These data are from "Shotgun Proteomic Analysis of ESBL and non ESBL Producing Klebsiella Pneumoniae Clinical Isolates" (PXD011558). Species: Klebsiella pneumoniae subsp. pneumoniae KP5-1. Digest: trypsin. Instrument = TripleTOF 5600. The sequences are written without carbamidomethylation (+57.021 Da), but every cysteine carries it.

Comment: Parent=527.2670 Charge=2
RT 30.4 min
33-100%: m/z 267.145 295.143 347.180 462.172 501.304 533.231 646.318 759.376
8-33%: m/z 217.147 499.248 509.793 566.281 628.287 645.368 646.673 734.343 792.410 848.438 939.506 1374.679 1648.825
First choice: FFIIADDGR - 0.99
Modified residues: none
Elemental formula: C49H72N12O14
Monoisotopic mass: 1052.5291 Da
Precursor mass error: -9.1 ppm
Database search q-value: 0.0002
Measured neutral mass: 1052.519 Da
Order taken from the database: A5-R9
Fragment annotation:
* 646.32 = y6
* 533.23 = y5
* 267.15 = a2
* 295.14 = b2